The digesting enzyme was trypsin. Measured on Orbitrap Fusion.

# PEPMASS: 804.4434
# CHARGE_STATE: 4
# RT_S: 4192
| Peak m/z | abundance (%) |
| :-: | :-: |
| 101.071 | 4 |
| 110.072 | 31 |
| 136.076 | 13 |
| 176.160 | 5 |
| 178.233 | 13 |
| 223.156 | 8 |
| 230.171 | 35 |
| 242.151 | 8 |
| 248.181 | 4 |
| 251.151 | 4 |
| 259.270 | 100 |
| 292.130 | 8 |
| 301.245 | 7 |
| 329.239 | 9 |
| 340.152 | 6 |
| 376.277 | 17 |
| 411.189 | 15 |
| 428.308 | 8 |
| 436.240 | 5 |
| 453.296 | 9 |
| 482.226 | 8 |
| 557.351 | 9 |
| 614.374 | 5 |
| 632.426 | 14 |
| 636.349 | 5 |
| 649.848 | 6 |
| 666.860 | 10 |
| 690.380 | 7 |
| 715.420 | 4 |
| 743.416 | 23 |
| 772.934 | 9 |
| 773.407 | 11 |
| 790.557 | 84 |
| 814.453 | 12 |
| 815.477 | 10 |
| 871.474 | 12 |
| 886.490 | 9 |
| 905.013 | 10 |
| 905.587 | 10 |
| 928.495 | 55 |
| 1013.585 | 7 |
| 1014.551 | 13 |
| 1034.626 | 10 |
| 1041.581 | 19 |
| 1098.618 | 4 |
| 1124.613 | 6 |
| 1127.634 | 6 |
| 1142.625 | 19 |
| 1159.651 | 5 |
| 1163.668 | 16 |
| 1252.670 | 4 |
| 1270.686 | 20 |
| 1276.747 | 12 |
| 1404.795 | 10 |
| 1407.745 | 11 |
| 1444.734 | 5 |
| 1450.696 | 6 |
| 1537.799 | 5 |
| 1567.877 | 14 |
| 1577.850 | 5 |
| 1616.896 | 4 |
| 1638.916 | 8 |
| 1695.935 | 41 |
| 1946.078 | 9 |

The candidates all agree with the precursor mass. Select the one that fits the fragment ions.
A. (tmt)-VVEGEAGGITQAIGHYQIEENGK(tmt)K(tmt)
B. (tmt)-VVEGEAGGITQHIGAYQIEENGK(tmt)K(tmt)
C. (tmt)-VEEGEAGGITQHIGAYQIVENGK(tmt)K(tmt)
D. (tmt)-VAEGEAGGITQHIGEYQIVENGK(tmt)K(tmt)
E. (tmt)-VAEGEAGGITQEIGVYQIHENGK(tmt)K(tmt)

The answer is B, (tmt)-VVEGEAGGITQHIGAYQIEENGK(tmt)K(tmt). b and y ions with a match: 13 for A, 15 for B, 4 for C, 3 for D and 3 for E.

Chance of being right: 90%
Assignments: imm. Q at 101.071, imm. H at 110.072, imm. Y at 136.076, int. HI-CO at 223.156, intact tag at 230.171, int. QI at 242.151, int. HI at 251.151, int. YQ at 292.130, a1 at 301.245, b1 at 329.239, y1 at 376.277, b2 at 428.308, b3 at 557.351, b4 at 614.374, a5 at 715.420, b5 at 743.416, y3 at 790.557, b6 at 814.453, b7 at 871.474, b8 at 928.495, a9 at 1013.585, b9 at 1041.581, b10-H2O at 1124.613, b10 at 1142.625, b11-H2O at 1252.670, b11 at 1270.686, b12 at 1407.745, b14 at 1577.850